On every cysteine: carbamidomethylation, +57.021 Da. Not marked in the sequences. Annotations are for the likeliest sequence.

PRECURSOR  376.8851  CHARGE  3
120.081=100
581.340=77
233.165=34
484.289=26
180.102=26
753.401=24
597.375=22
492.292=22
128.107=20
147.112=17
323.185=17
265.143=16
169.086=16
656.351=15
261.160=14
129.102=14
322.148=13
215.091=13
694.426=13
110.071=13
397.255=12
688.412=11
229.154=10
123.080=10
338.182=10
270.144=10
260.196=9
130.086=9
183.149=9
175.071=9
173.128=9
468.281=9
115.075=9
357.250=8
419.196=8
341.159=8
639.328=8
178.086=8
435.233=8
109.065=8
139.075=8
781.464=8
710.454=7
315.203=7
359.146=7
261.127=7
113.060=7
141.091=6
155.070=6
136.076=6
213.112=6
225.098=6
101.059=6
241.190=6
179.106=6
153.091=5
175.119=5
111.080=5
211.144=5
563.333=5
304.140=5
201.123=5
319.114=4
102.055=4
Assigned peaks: y1 +K at 147.112; y2 +L at 260.196; y3 +H at 397.255; y4 +S at 484.289; y5 +P at 581.340; y6 +L at 694.426; y7 +S at 781.464; b2 +FL at 261.160; b8++ at 435.233; y1-H2O at 129.102; y1-NH3 at 130.086; y5-H2O at 563.333; a2 at 233.165; internal-LS-CO at 173.128; internal-SS at 175.071; internal-LP-CO at 183.149; internal-LS at 201.123; internal-LP at 211.144; internal-SH at 225.098; internal-PSH-H2O at 304.140; internal-PSH at 322.148; internal-SHL at 338.182; immonium H at 110.071; immonium F at 120.081
Candidate sequences:
- FLSSLPSHLK	99%
Modified residues: none; Molecular formula: C53H85N13O14; Calculated mass: 1127.6339 Da; Precursor error: -0.4 ppm; Share of listed intensity explained: 51%; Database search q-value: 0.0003; Neutral mass: 1127.633 Da; Residues whose order the peaks leave open: F1-L2

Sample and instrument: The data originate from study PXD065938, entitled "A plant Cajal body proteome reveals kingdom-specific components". Organism: Nicotiana benthamiana. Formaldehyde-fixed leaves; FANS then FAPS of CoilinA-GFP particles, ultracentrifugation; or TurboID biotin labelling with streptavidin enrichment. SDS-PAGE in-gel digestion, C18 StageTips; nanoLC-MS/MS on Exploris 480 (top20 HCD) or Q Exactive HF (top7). Experimental condition: material: leaf nuclear fractions and isolated Cajal bodies; extract: fluorescence-activated sorted nuclei and particles, crosslink reversed; method: label-free, Orbitrap Exploris 480, top20 HCD; pooled peak list. The protease used was trypsin. The software merged each recognised isotope cluster into one peak at charge 1.